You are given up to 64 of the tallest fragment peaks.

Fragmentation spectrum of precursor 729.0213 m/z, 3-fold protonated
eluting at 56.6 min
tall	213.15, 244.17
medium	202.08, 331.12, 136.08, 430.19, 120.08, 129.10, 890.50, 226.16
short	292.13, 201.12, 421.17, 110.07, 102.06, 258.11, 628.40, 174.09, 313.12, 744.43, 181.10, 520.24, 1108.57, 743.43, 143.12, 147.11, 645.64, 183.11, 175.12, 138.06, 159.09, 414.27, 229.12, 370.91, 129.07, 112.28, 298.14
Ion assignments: imm E (102.06), imm F (120.08), y1-H2O (129.10), imm Y (136.08), y1 (147.11), a2 (174.09), internal EV-CO (201.12), b2 (202.08), y2-H2O (226.16), internal EV (229.12), y2 (244.17), internal QE (258.11), internal YQ (292.13), b3-H2O (313.12), b3 (331.12), y4 (414.27), internal YQE (421.17), b4 (430.19), internal EVYQ (520.24), y6 (628.40), y7 (743.43), y8 (890.50), y10 (1108.57)
ID: NSEVYQEVQAM(+15.99)FDTLGIPK, confident
Modifications: oxidation on M11 | Elemental formula: C96H149N23O33S | Error: +0.5 ppm | Explained intensity: 63% | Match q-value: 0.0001 | Source protein: Protein FAM98B (FAM98B, Q52LJ0) | Protein positions: 143-161 | Order not fixed by the main ion series: N1-S2, Y5-Q9, A10-M11, T14-L15, G16-I17

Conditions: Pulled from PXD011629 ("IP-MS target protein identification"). Experimental condition: material: SDS-PAGE gel band of immunoprecipitate; treatment: immunoprecipitation with monoclonal antibody; extract: antibody pull-down, in-gel digest. The proteins were cleaved with trypsin. The fragments were produced by HCD.